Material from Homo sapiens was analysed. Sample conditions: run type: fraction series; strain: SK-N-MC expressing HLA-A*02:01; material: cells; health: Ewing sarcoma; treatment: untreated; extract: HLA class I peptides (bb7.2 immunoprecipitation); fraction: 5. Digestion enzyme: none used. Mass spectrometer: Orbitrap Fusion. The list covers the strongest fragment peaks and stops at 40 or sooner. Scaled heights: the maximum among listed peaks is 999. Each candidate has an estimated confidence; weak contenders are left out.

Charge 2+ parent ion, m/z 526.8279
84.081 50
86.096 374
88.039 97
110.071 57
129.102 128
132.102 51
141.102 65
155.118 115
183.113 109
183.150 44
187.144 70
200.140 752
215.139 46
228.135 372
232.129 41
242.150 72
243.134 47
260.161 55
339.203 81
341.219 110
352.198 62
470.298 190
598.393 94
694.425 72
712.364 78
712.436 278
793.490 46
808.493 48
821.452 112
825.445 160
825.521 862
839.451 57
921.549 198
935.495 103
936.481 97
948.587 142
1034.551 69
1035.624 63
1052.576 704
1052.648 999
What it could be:
1. NILNKPLQL	0.99
Modified residues: none | Molecular formula: C48H85N13O13 | Precursor error: +2.2 ppm | Matched intensity: 65% | Bond coverage: 6 of 8 | From protein: Serine/threonine-protein kinase Sgk1 (SGK1, O00141)
Explained peaks: 84.081 -> immonium K-NH3 | 86.096 -> immonium L/I | 132.102 -> y1 | 200.140 -> a2 | 228.135 -> b2 | 242.150 -> y2-H2O | 243.134 -> y2-NH3 | 260.161 -> y2 | 339.203 -> internal PLQ | 341.219 -> b3 | 470.298 -> y4 | 598.393 -> y5 | 712.436 -> y6 | 793.490 -> b7 | 808.493 -> y7-NH3 | 825.521 -> y7 | 921.549 -> b8 | 1052.648 -> parent
Looks chimeric with: NLLTHIENV (2+), giving 232.129 -> y2 | 712.364 -> y6 | 821.452 -> b7 | 825.445 -> y7 | 935.495 -> b8